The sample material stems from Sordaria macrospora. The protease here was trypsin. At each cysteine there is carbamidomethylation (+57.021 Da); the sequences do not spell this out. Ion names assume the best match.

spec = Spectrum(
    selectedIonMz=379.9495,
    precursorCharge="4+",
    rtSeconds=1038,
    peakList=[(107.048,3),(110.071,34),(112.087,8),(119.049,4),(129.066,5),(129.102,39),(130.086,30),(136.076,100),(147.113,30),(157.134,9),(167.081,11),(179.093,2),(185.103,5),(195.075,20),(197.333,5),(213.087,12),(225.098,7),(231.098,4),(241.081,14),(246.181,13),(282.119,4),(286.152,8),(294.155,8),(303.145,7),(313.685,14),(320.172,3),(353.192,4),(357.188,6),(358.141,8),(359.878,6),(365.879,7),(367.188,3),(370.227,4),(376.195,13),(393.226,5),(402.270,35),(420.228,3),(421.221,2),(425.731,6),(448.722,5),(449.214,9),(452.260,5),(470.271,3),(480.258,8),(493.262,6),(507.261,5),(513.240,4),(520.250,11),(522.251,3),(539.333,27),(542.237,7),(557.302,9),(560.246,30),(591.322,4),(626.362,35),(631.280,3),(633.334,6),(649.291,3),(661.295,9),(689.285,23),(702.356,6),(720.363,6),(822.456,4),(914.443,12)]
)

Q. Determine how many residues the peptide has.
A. Peptide length = 13 residues.

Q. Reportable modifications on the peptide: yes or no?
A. No reportable modification.

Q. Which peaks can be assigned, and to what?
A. 147.11 is y(1); 246.18 is y(2); 402.27 is y(4); 539.33 is y(5); 626.36 is y(6); 313.69 is y(6)^2; 370.23 is y(7)^2; 470.27 is y(9)^2; 365.88 is y(10)^3; 129.10 is y(1)-H2O; 130.09 is y(1)-NH3; 241.08 is b(2)-H2O; 560.25 is b(4)-H2O; 689.29 is b(5)-H2O; 231.10 is a(2); 225.10 is int SH; 282.12 is int SHG; 286.15 is int RE; 294.16 is int HGV; 320.17 is int YR; 357.19 is int REA; 393.23 is int HGVV; 449.21 is int EYR; 520.25 is int YREA; 110.07 is imm H; 112.09 is imm R-NH3; 136.08 is imm Y

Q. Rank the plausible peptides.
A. EEYREAISHGVVK
Probability: 0.99

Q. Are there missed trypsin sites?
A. 1, located after R4.

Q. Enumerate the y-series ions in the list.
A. y1, y2, y4, y5, y6, y7, y9 and y10.